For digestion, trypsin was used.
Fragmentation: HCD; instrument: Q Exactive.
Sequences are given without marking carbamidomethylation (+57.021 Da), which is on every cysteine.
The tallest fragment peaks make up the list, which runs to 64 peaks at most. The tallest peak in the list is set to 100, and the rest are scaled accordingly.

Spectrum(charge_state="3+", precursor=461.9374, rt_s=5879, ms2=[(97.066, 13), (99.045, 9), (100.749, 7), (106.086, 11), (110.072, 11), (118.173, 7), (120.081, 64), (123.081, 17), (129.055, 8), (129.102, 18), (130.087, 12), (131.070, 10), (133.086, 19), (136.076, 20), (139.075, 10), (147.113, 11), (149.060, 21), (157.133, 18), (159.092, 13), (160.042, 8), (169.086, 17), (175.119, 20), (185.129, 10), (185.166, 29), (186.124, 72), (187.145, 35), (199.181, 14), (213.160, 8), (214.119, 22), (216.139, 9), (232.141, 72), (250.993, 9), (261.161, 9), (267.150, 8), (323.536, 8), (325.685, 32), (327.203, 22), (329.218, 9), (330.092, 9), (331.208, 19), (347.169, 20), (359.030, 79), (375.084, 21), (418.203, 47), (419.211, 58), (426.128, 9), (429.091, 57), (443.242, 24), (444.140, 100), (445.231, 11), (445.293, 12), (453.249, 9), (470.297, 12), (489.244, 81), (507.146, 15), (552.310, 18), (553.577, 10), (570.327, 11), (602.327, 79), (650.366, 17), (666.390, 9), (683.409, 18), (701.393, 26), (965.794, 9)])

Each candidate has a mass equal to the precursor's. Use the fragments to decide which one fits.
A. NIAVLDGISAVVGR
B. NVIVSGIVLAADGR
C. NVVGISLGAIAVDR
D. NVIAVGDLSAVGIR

Answer B: NVIVSGIVLAADGR.

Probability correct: 0.99
Annotation: 175.119 is y1+, 186.124 is a2+, 214.119 is b2+, 232.141 is y2+, 327.203 is b3+, 347.169 is y3+, 418.203 is y4+, 489.244 is y5+, 552.310 is b6-H2O+, 570.327 is b6+, 602.327 is y6+, 666.390 is b7-NH3+, 683.409 is b7+, 701.393 is y7+